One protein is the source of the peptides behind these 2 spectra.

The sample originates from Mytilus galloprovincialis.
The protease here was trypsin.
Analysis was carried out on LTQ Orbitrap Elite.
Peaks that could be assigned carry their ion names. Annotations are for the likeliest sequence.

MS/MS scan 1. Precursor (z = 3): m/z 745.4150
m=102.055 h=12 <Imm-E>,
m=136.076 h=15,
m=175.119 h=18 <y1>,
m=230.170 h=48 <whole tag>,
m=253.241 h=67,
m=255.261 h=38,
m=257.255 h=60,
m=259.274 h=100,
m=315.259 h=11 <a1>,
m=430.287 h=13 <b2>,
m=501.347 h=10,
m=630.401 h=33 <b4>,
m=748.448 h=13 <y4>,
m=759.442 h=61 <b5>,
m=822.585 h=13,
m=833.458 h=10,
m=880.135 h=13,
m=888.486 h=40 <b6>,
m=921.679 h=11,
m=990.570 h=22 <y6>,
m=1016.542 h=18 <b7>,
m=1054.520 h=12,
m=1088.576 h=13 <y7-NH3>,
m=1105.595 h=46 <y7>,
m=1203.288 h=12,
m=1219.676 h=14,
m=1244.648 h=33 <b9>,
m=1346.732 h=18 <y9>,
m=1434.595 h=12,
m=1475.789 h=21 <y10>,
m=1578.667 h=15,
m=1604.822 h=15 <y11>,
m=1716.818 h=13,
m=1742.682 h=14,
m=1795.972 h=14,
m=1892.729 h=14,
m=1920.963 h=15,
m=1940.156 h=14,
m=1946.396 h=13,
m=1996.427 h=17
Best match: [+229.1629]-ISSLEEQLDIESK[+229.1629]ER (firm, 99%)

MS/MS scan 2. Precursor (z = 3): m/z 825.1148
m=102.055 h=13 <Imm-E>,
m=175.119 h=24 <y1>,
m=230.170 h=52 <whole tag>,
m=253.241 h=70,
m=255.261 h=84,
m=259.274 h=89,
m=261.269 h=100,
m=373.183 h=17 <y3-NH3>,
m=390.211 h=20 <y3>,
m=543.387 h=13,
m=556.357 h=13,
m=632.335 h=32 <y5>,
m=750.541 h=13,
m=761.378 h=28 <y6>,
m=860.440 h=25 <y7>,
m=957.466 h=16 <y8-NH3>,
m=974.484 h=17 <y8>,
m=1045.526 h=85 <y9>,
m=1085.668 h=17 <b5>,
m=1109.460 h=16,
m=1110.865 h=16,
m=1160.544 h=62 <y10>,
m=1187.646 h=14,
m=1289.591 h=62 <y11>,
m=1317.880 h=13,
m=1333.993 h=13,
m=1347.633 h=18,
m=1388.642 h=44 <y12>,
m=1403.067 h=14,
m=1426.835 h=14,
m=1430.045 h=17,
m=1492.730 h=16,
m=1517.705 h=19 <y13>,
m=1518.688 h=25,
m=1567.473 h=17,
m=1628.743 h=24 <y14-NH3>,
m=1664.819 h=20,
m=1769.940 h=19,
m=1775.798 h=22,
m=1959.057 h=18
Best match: [+229.1629]-K[+229.1629]LQQEVEDANVELESQR (firm, 99%)

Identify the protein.
Myosin heavy chain (MGAL_10B062845, A0A8B6EPW8).

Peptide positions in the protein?
KLQQEVEDANVELESQR (949-965), ISSLEEQLDIESKER (1348-1362).

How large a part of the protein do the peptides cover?
Together they cover 32 out of 1489 residues (2%).